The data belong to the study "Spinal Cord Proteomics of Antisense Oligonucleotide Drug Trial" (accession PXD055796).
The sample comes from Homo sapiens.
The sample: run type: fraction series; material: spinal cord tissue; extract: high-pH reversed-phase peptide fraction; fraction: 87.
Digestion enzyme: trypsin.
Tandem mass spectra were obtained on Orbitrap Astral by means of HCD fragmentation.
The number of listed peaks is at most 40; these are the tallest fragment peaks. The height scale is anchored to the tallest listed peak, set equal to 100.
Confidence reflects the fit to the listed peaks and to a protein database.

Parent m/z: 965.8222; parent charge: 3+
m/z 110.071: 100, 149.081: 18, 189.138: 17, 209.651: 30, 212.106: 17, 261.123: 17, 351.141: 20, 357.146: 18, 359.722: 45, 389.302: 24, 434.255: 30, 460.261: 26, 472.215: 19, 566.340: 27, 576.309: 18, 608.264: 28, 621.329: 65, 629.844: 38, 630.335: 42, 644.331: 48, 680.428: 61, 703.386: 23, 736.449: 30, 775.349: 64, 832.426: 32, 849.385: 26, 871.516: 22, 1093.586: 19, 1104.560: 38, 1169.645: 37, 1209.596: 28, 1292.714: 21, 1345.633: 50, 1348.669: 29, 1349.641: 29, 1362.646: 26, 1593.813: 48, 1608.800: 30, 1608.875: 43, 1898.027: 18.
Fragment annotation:
110.071	Imm-H
576.309	y6
644.331	b10 2+
680.428	b3
832.426	y8
1093.586	b8
1348.669	y13
1608.800	y15
Hits:
  [TMTpro]-VYLGPGSDGHPYSTQSIQQGSAVSR [0.90]
Modifications: a TMTpro tag on the N-terminus | Molecular formula: C119[13C]7H196N34[15N]2O42 | Theoretical neutral mass: 2894.4483 Da | Precursor error: -1.2 ppm | From protein: Plexin-B1 (PLXNB1, O43157) | Taxon: Homo sapiens | Precursor neutral mass: 2894.445 Da | Residues the ladder does not order: V1-L3, G4-D8, G9-H10, P11-Y12, S13-I17, G20-R25